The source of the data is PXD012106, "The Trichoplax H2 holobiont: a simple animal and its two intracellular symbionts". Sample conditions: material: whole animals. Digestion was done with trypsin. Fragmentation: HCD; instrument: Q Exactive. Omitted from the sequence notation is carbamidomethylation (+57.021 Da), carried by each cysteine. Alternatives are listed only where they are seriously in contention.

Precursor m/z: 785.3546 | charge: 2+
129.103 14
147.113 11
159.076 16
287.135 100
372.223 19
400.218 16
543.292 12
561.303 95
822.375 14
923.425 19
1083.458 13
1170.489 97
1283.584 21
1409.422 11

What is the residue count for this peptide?
It contains 14 residues.

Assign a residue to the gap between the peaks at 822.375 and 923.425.
Delta = 101.050; match: threonine (T) (residue mass 101.048).

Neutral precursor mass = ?
Applying (m/z − 1.00728) × 2 yields 1568.695 Da.

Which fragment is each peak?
{"y1": 147.11, "y5": 561.30, "y7": 822.38, "y8": 923.43, "y9": 1083.46, "y10": 1170.49, "y11": 1283.58, "b2": 159.08, "b3": 287.14, "b4": 400.22, "y1-H2O": 129.10, "a4": 372.22}

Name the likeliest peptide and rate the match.
TGQISCTTCPPGYK - 99%

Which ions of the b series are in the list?
b2, b3 and b4.